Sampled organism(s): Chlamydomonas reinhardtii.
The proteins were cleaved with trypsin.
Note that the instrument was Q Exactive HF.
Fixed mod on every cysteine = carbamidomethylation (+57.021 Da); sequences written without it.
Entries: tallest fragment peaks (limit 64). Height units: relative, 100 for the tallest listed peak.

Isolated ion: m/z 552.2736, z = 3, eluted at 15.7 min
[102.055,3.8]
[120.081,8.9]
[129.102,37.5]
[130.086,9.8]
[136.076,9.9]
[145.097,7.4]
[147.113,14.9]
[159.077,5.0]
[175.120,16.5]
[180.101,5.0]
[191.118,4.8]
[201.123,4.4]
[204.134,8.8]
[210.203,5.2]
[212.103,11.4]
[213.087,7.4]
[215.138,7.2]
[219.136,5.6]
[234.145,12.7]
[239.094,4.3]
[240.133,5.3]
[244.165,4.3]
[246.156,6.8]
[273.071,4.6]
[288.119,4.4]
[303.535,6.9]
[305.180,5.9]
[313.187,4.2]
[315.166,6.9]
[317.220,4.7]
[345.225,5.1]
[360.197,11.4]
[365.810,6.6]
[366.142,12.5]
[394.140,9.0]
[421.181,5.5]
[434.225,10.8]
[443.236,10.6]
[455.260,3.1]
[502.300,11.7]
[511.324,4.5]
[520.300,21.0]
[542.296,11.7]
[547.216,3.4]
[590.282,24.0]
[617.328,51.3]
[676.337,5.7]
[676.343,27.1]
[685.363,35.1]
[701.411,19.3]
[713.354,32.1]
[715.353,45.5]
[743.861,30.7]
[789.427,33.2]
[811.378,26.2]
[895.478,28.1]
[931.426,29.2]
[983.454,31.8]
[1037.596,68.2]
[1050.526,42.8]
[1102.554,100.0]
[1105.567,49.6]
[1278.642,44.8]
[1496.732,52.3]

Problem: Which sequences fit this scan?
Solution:
1) GTAFVEYREPEAASK: very strong

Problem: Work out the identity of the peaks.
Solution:
102.055  immonium E
120.081  immonium F
129.102  y1-H2O
130.086  y1-NH3
136.076  immonium Y
147.113  y1
159.077  b2
180.101  y4-NH3++
212.103  b3-H2O
234.145  y2
305.180  y3
590.282  y10++
713.354  y12++
1050.526  y9
1278.642  y11
1496.732  y13

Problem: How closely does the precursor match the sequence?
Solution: theoretical_mz=552.2739; error=-0.5 ppm.

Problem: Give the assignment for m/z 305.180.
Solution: m/z 305.180 is assigned as y3, that is, the last 3 residues (ASK), charge 1+.

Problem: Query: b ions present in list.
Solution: b2.

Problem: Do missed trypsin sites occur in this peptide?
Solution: Yes: after R8 (1 in all).